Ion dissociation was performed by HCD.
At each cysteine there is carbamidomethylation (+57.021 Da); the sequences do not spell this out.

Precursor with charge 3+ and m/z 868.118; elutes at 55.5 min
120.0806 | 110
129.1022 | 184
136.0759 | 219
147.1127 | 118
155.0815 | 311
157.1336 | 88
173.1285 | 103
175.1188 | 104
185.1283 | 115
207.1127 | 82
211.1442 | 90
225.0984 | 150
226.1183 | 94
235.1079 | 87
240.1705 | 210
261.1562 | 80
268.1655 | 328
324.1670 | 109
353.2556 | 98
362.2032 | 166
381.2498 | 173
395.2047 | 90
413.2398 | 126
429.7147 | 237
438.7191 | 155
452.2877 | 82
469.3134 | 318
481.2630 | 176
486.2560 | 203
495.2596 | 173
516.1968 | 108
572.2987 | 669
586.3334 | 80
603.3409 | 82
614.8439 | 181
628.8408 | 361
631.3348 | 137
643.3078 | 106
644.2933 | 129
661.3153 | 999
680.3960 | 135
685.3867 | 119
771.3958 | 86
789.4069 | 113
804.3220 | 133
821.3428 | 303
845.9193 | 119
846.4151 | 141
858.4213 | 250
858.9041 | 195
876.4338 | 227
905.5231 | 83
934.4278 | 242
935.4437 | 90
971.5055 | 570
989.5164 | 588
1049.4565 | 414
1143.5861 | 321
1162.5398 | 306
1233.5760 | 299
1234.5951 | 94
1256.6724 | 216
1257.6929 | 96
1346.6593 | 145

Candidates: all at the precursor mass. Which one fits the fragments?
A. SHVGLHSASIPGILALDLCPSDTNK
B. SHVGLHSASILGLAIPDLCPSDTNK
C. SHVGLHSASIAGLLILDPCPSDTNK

A fits best.

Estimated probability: 99%
Interpreted peaks:
147.1127 → y1
261.1562 → y2
362.2032 → y3
661.3153 → y6
821.3428 → y7
934.4278 → y8
1049.4565 → y9
1162.5398 → y10
1233.5760 → y11
1346.6593 → y12
225.0984 → b2
324.1670 → b3
631.3348 → b6
789.4069 → b8
395.2047 → b8^2
876.4338 → b9
438.7191 → b9^2
989.5164 → b10
495.2596 → b10^2
1143.5861 → b12
572.2987 → b12^2
1256.6724 → b13
628.8408 → b13^2
685.3867 → b14^2
971.5055 → b19^2
129.1022 → y1-18
643.3078 → y6-18
644.2933 → y6-17
804.3220 → y7-17
771.3958 → b8-18
858.4213 → b9-18
429.7147 → b9-18^2
486.2560 → b10-18^2
155.0815 → int PG
157.1336 → int LA-28
185.1283 → int LA
211.1442 → int IP
268.1655 → int IPG
381.2498 → int IPGI
413.2398 → int LALD
452.2877 → int PGILA